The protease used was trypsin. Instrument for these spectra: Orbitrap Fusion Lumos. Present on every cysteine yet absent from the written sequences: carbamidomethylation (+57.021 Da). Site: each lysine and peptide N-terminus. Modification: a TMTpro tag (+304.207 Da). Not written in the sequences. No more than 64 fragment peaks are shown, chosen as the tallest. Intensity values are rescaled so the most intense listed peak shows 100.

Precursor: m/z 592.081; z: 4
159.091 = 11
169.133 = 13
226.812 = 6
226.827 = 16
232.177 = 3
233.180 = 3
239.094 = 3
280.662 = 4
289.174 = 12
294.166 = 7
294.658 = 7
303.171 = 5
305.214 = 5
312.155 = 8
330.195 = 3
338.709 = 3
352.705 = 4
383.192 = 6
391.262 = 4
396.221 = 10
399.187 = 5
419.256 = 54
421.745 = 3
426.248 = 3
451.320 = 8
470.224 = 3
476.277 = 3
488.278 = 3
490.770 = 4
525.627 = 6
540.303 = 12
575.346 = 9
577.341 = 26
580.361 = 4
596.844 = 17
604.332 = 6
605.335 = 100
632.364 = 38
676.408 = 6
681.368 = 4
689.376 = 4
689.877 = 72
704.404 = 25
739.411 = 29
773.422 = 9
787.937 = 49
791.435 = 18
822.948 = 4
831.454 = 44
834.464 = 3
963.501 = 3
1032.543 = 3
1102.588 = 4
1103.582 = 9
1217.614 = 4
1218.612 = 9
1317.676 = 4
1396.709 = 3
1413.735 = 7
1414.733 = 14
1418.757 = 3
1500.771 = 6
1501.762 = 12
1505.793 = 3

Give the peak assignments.
451.320 = y(1)+ +K, 580.361 = y(2)+ +E, 426.248 = y(4)++ +RD, 490.770 = y(5)++ +E, 540.303 = y(6)++ +V, 596.844 = y(7)++ +I, 632.364 = y(8)++ +A, 689.877 = y(9)++ +D, 739.411 = y(10)++ +V, 787.937 = y(11)++ +P, 525.627 = y(11)+++, 831.454 = y(12)++ +S, 419.256 = b(1)+ +N, 605.335 = b(2)+ +W, 704.404 = b(3)+ +V, 791.435 = b(4)+ +S, 1102.588 = b(7)+ +PVD, 834.464 = y(4)-NH3+, 963.501 = y(5)-NH3+, 681.368 = y(9)-NH3++, 773.422 = b(4)-H2O+, 391.262 = a(1)+, 577.341 = a(2)+, 676.408 = a(3)+, 312.155 = internal-PVD, 383.192 = internal-PVDA, 399.187 = internal-SPVD, 159.091 = immonium W, 305.214 = whole tag

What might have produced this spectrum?
NWVSPVDAIVERDEK, 0.99

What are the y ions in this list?
y1, y2, y4, y5, y6, y7, y8, y9, y10, y11 and y12.

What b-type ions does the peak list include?
b1, b2, b3, b4 and b7.

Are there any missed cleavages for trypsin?
Missed sites: 1, after R12.